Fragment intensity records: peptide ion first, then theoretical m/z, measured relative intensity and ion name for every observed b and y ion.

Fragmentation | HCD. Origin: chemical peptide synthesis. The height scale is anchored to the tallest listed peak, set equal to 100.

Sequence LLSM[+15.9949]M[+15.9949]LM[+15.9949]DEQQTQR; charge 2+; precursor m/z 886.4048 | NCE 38
175.119 69 y1
227.175 47 b2
303.178 44 y2
314.207 28 b3
404.225 73 y3
461.243 5 b4
532.284 55 y4
582.769 3 y9^2
608.278 7 b5
660.342 67 y5
789.385 100 y6
904.412 94 y7
1051.447 31 y8
1164.531 18 y9
1311.567 4 y10

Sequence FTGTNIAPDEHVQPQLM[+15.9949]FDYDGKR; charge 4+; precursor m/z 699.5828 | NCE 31
159.092 3 y4^3
175.119 23 y1
180.621 3 y3^2
238.135 3 y4^2
249.123 71 b2
306.145 3 b3
319.666 15 y5^2
360.235 53 y3
377.180 6 y6^2
407.193 10 b4
450.714 14 y7^2
475.262 20 y4
521.235 14 b5
524.232 22 y8^2
580.774 13 y9^2
583.951 7 y14^3
592.273 5 b11^2
626.965 13 y15^3
634.320 21 b6
638.326 55 y5
665.307 3 y16^3
693.330 76 y11^2
697.658 60 y17^3
705.357 7 b7
705.836 9 b13^2
721.337 71 y18^3
753.353 58 y6
754.362 19 b14^2
757.359 5 y12^2
759.032 8 y19^3
797.046 3 y20^3
806.893 5 y13^2
818.392 9 b15^2
874.934 5 b16^2
875.422 14 y14^2
883.419 5 y23^3
900.421 78 y7
939.944 10 y15^2
997.457 5 y16^2
1045.984 79 y17^2
1046.479 100 b10
1047.456 56 y8
1081.502 58 y18^2
1138.044 7 y19^2
1160.541 15 y9
1195.066 4 y20^2
1385.652 27 y11
1410.665 3 b13
1513.710 6 y12

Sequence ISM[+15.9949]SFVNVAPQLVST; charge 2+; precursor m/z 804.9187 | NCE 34
120.066 38 y1
201.123 30 b2
207.098 100 y2
348.159 17 b3
419.250 8 y4
435.191 25 b4
582.259 34 b5
644.361 74 y6
681.328 39 b6
715.398 45 y7
795.371 64 b7
894.439 94 b8
965.476 95 b9
1190.587 35 b11

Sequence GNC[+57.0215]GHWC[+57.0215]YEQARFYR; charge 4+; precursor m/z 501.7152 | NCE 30
172.072 24 b2
175.119 11 y1
243.129 4 y3^2
332.102 4 b3
356.698 7 y5^2
420.727 38 y6^2
485.249 54 y7^2
485.251 54 y3
539.246 38 y11^3
558.253 41 y12^3
566.780 77 y8^2
611.596 78 y13^3
646.796 63 y9^2
739.835 100 y10^2
808.365 10 y11^2

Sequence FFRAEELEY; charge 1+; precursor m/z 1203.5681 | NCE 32
295.144 23 b2
451.245 55 b3
522.282 10 b4
651.325 62 b5
780.367 92 b6
893.452 20 b7
909.431 15 y7
1022.494 100 b8
1056.500 11 y8

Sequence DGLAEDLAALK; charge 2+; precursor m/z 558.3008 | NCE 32
147.113 10 y1
173.056 15 b2
260.197 14 y2
286.140 51 b3
331.234 19 y3
357.177 7 b4
380.216 1 y7^2
402.271 14 y4
415.735 1 y8^2
486.219 1 b5
515.355 17 y5
601.246 1 b6
630.382 27 y6
714.330 1 b7
759.425 52 y7
785.368 1 b8
830.462 100 y8
856.405 1 b9
943.546 3 y9
1000.567 1 y10

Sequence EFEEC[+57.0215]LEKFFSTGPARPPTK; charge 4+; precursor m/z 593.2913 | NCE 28
147.113 10 y1
277.118 19 b2
383.732 31 y7^2
386.880 3 y11^3
412.243 37 y8^2
435.903 4 y12^3
442.266 13 y4
462.767 33 y9^2
478.602 23 y13^3
506.283 85 y10^2
521.616 17 y14^3
559.310 28 y15^3
579.817 52 y11^2
612.654 100 y16^3
653.351 29 y12^2
655.668 77 y17^3
669.404 4 y6
698.682 54 y18^3
717.399 12 y13^2
747.705 6 y19^3
766.457 27 y7
781.920 12 y14^2
823.478 17 y8
838.462 10 y15^2
918.477 8 y16^2
924.526 5 y9
982.999 2 y17^2
1011.558 3 y10

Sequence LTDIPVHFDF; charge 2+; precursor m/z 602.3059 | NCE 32
166.086 100 y1
215.139 35 b2
330.166 61 b3
565.241 58 y4
761.362 99 y6
989.473 27 y8
1090.520 26 y9